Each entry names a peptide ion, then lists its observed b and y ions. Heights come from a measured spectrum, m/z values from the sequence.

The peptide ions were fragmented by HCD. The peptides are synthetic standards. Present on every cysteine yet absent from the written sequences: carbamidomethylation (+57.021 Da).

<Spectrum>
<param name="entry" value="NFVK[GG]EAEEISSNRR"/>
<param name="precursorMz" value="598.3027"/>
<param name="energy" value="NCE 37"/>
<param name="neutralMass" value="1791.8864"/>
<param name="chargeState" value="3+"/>
<mz>175.119 262.119 361.187 366.709 431.230 531.270 595.792 619.327 716.861 766.395 839.929</mz>
<abundance>539 200 80 100 110 509 729 100 999 749 110</abundance>
<ion>"y1" "b2" "b3" "y6 2+" "y7 2+" "y9 2+" "y10 2+" "y5" "y11 2+" "y12 2+" "y13 2+"</ion>
</Spectrum>

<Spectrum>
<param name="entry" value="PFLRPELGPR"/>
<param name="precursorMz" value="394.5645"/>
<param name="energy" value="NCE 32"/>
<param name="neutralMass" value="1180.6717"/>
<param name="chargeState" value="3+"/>
<mz>175.119 245.128 329.193 334.690 412.741 442.277 469.283 542.817 571.320 668.373</mz>
<abundance>30 20 30 30 30 80 340 999 10 170</abundance>
<ion>"y1" "b2" "y3" "y6 2+" "y7 2+" "y4" "y8 2+" "y9 2+" "y5" "y6"</ion>
</Spectrum>

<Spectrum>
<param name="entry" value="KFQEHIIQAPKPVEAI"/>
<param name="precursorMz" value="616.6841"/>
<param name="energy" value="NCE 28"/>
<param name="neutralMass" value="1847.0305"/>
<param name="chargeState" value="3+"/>
<mz>132.102 203.139 332.182 335.669 377.229 392.211 404.229 448.753 512.782 528.303 533.319 548.301 596.827 660.875 670.331 709.401 753.451 758.935 783.415 786.941 823.457 824.488 858.975 860.475 896.499 952.546 1024.557 1065.630 1095.595</mz>
<abundance>839 619 50 260 90 539 30 340 480 250 30 509 70 120 679 50 639 310 539 40 739 420 999 160 360 230 220 110 360</abundance>
<ion>"y1" "y2" "y3" "b5 2+" "y7 2+" "b6 2+" "b3" "b7 2+" "b8 2+" "y5" "y10 2+" "b9 2+" "b10 2+" "b11 2+" "b5" "b12 2+" "y7" "b13 2+" "b6" "y14 2+" "b14 2+" "y8" "b15 2+" "y15 2+" "b7" "y9" "b8" "y10" "b9"</ion>
</Spectrum>

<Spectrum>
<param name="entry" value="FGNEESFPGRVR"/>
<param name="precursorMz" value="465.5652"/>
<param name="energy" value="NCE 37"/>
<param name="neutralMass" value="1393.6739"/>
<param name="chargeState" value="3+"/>
<mz>175.119 205.097 244.159 274.187 292.685 319.140 366.219 409.735 430.288 448.183 474.257 487.310 538.778 584.363 595.799 624.310 731.431 818.463 947.506</mz>
<abundance>480 240 10 100 480 70 180 539 20 20 410 40 250 470 290 999 50 130 60</abundance>
<ion>"y1" "b2" "y4 2+" "y2" "y5 2+" "b3" "y6 2+" "y7 2+" "y3" "b4" "y8 2+" "y4" "y9 2+" "y5" "y10 2+" "y11 2+" "y6" "y7" "y8"</ion>
</Spectrum>

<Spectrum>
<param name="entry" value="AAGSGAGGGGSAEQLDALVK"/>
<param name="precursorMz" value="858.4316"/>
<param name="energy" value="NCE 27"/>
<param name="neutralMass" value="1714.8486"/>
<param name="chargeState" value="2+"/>
<mz>147.113 200.103 246.181 287.135 344.156 359.265 415.194 430.302 545.329 651.338 658.413 686.857 715.368 758.884 786.472 787.394 915.515 986.552 1058.450 1073.584 1130.605 1187.627 1244.648 1286.561 1301.670 1372.707 1429.728 1470.682</mz>
<abundance>120 70 180 90 170 130 170 190 190 100 140 50 120 170 180 350 230 260 60 170 270 360 480 70 999 210 180 50</abundance>
<ion>"y1" "b3" "y2" "b4" "b5" "y3" "b6" "y4" "y5" "y14 2+" "y6" "y15 2+" "y16 2+" "y17 2+" "y7" "y18 2+" "y8" "y9" "b14" "y10" "y11" "y12" "y13" "b16" "y14" "y15" "y16" "b18"</ion>
</Spectrum>

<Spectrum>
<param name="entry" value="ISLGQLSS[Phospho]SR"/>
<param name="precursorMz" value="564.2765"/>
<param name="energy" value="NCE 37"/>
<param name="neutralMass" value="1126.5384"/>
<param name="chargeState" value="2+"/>
<mz>175.119 201.123 262.151 371.229 429.149 499.287 516.181 629.265 814.345 927.430 1014.462</mz>
<abundance>320 999 559 50 70 100 90 240 529 160 160</abundance>
<ion>"y1" "b2" "y2" "b4" "y3" "b5" "y4" "y5" "y7" "y8" "y9"</ion>
</Spectrum>

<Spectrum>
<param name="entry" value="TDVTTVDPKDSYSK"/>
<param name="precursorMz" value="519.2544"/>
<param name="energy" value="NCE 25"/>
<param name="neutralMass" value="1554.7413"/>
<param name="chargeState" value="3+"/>
<mz>147.113 217.082 234.145 316.150 412.711 417.198 470.225 484.240 518.246 519.759 570.283 599.267 620.806 670.341 727.362 727.854 732.341 824.415 939.442 1038.510 1139.558</mz>
<abundance>30 480 30 130 859 120 40 40 10 90 320 40 999 959 20 290 20 150 60 30 20</abundance>
<ion>"y1" "b2" "y2" "b3" "y7 2+" "b4" "y8 2+" "y4" "b5" "y9 2+" "y10 2+" "y5" "y11 2+" "y12 2+" "y6" "y13 2+" "b7" "y7" "y8" "y9" "y10"</ion>
</Spectrum>

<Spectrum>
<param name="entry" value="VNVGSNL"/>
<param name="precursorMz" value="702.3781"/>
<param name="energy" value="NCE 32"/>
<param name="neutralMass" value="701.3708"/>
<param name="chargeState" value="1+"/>
<mz>214.119 246.145 313.187 333.177 370.208 390.198 457.241 489.267</mz>
<abundance>999 160 170 50 80 70 40 110</abundance>
<ion>"b2" "y2" "b3" "y3" "b4" "y4" "b5" "y5"</ion>
</Spectrum>

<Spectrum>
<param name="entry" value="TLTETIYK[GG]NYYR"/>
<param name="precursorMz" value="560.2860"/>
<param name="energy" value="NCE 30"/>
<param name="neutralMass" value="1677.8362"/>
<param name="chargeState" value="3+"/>
<mz>175.119 215.139 316.187 338.182 429.217 445.229 501.246 510.749 567.291 615.289 617.814 682.336 732.859 789.402 857.426 1020.490 1133.574 1234.621</mz>
<abundance>160 599 50 260 130 100 300 350 110 789 190 50 280 20 509 999 230 250</abundance>
<ion>"y1" "b2" "b3" "y2" "y5 2+" "b4" "y3" "y6 2+" "y7 2+" "y4" "y8 2+" "y9 2+" "y10 2+" "y11 2+" "y5" "y6" "y7" "y8"</ion>
</Spectrum>

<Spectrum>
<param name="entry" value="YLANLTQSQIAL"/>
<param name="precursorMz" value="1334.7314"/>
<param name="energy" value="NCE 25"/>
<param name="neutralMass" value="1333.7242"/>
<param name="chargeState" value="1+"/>
<mz>277.155 348.192 444.282 462.235 531.314 575.319 659.372 676.366 760.420 804.425 891.457 987.547 1019.516 1058.584 1132.600 1203.637</mz>
<abundance>10 10 20 50 20 140 160 140 120 300 200 50 549 50 999 430</abundance>
<ion>"b2" "b3" "y4" "b4" "y5" "b5" "y6" "b6" "y7" "b7" "b8" "y9" "b9" "y10" "b10" "b11"</ion>
</Spectrum>

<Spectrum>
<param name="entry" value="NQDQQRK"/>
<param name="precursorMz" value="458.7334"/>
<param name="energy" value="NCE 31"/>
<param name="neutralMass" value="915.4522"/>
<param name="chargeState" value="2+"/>
<mz>147.113 243.109 280.169 303.214 337.683 358.136 385.681 401.712 486.194 559.331 674.358 770.354 802.417</mz>
<abundance>70 280 50 80 160 80 20 270 10 440 999 40 70</abundance>
<ion>"y1" "b2" "y4 2+" "y2" "y5 2+" "b3" "b6 2+" "y6 2+" "b4" "y4" "y5" "b6" "y6"</ion>
</Spectrum>

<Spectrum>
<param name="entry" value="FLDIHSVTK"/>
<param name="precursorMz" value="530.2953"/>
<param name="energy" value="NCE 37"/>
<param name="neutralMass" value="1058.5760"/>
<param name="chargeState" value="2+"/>
<mz>147.113 248.160 261.160 286.164 342.706 347.229 376.187 400.219 434.261 456.761 571.320 626.330 684.404 713.362 799.431 912.515</mz>
<abundance>400 440 390 150 150 140 470 170 679 190 739 70 380 70 999 230</abundance>
<ion>"y1" "y2" "b2" "y5 2+" "y6 2+" "y3" "b3" "y7 2+" "y4" "y8 2+" "y5" "b5" "y6" "b6" "y7" "y8"</ion>
</Spectrum>